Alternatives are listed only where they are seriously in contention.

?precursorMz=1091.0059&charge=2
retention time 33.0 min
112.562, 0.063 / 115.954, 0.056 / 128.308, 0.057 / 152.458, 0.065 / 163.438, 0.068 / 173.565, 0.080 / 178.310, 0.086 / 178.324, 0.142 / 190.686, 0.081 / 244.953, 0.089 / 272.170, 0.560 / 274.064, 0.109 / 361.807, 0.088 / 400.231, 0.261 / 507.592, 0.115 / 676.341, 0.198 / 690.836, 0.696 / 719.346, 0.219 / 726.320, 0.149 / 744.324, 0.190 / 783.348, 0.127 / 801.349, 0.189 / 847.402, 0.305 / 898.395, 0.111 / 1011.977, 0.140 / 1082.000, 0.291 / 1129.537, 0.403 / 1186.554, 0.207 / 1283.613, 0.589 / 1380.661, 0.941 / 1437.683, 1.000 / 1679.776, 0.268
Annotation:
ion	m/z
y2	272.170
y3	400.231
y5	676.341
y13++	690.836
y14++	719.346
b9-H2O	726.320
b9	744.324
b10-H2O	783.348
b10	801.349
y7	847.402
b11	898.395
y21++	1011.977
p-H2O++	1082.000
y10	1129.537
y11	1186.554
y12	1283.613
y13	1380.661
y14	1437.683
y17	1679.776
Matches: {"ASGSAQGGQGPPGPGQGNFEQPR": "high"}
Modified residues: none | Elemental formula: C90H137N31O33 | Monoisotopic mass: 2179.9995 Da | Cleavages seen: 11 of 22 | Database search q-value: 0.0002 | Residues the ladder does not order: A1-S2, G3-Q6, G7-Q9, P14-Q16, G17-N18, F19-E20, P22-R23

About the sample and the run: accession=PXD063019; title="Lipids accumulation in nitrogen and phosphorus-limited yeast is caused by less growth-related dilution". Species in the dataset: Yarrowia lipolytica and Rhodotorula toruloides. The sample: strain: IFO0880; material: cells; method: label-free data-dependent acquisition, Orbitrap Fusion Lumos. Protease for the digest: trypsin. Peptides were fragmented with HCD.